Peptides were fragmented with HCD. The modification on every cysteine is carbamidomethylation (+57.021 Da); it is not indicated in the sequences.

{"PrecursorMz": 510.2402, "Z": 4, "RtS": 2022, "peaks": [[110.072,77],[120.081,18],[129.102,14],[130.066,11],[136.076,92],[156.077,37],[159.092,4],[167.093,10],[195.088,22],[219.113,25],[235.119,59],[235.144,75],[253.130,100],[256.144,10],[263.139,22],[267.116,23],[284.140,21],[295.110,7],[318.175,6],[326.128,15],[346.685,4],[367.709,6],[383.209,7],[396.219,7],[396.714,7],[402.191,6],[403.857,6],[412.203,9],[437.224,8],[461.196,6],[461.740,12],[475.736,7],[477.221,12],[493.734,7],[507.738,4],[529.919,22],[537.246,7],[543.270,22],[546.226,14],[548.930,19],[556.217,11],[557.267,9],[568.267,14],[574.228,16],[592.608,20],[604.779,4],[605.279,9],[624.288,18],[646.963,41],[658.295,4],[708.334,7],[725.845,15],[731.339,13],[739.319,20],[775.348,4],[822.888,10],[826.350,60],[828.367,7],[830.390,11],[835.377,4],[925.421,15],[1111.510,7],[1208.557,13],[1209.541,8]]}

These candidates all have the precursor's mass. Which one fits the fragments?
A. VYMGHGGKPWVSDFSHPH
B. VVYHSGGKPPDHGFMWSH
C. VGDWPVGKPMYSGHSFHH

VYMGHGGKPWVSDFSHPH, option A. Looking at matched b and y ions, we get 19 for A, 2 for B and 2 for C.

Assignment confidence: confident, 99%
Assignments: Imm-H 110.072; Imm-F 120.081; Imm-Y 136.076; y1+ 156.077; Imm-W 159.092; int GH-CO 167.093; int GH 195.088; y2-H2O+ 235.119; a2+ 235.144; y2+ 253.130; int PW-CO 256.144; b2+ 263.139; int YM-CO 267.116; int PW 284.140; int YM 295.110; int MGH 326.128; int PWV 383.209; y4+ 477.221; y14+++ 529.919; y15+++ 548.930; b10++ 557.267; y16+++ 592.608; y10++ 604.779; y5+ 624.288; y17+++ 646.963; y13++ 725.845; y6+ 739.319; y15++ 822.888; y7+ 826.350; b8+ 830.390; y8+ 925.421; y9+ 1111.510; y10+ 1208.557